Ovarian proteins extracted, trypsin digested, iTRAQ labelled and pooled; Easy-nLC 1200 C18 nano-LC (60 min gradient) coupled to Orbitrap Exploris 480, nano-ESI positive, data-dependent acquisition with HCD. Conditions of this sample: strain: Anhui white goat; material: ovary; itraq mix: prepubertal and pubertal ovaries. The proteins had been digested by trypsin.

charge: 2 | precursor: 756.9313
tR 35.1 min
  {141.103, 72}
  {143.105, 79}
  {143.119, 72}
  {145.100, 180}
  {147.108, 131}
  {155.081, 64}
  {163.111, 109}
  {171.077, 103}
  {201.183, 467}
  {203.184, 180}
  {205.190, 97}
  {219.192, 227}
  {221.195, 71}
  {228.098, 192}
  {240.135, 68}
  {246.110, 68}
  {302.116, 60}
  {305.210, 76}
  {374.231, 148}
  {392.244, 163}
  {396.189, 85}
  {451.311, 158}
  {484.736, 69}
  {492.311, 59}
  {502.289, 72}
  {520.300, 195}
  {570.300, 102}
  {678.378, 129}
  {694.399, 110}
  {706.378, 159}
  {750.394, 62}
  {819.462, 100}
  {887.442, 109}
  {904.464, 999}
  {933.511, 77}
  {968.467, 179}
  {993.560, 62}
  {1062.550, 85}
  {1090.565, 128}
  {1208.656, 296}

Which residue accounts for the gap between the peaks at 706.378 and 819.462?
The distance between the peaks is 113.084, which fits the residue mass of leucine or isoleucine (L/I), 113.084.

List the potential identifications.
{"[+304.2054]-SQWLNEK[+304.2054]": 0.99}

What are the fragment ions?
| m/z | ion |
|---|---|
| 305.210 | cleaved tag |
| 392.244 | b1 |
| 451.311 | y1 |
| 502.289 | b2-H2O |
| 520.300 | b2 |
| 678.378 | a3 |
| 694.399 | y3 |
| 706.378 | b3 |
| 819.462 | b4 |
| 933.511 | b5 |
| 993.560 | y5 |
| 1062.550 | b6 |